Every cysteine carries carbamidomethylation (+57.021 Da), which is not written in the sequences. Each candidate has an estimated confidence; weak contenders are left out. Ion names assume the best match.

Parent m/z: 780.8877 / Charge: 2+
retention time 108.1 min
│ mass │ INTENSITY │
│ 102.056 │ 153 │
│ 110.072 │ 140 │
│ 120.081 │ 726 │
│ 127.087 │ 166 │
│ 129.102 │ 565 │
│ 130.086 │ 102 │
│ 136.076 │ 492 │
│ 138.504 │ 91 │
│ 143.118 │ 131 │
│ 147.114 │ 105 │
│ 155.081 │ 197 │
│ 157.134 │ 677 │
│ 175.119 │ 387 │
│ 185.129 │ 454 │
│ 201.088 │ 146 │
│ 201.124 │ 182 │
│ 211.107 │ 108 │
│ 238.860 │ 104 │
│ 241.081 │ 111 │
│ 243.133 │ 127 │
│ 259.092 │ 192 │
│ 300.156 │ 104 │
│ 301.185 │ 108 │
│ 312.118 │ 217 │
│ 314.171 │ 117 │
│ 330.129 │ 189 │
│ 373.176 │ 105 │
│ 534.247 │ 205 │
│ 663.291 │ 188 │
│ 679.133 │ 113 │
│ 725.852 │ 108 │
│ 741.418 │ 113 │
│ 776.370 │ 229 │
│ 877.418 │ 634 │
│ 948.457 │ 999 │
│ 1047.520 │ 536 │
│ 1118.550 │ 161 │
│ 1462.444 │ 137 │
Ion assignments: 175.12 = y1; 534.25 = y4; 663.29 = y5; 776.37 = y6; 877.42 = y7; 948.46 = y8; 1047.52 = y9; 185.13 = b2; 314.17 = b3; 157.13 = a2; 201.09 = int(EA); 241.08 = int(EE-H2O); 243.13 = int(LE); 259.09 = int(EE); 300.16 = int(EAV); 312.12 = int(EEA-H2O); 330.13 = int(EEA); 102.06 = E immonium
ID: ALEEAVATLEAQCR - very strong, 99%
Modifications: only the fixed ones; Monoisotopic mass: 1559.7614 Da; Mass error: -0.3 ppm; Intensity explained: 59%; Neutral mass: 1559.761 Da; Residues whose order the peaks leave open: A1-L2, E4-A5, A11-C13

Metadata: Sample source (organism): Homo sapiens. The sample: strain: HUVEC (primary human umbilical vein endothelial cells); material: endothelial cells; treatment: interleukin 1-beta; extract: nuclear protein fraction; method: label-free DDA, Q Exactive. Peptides were generated by digestion with trypsin. Fragmentation was carried out by HCD.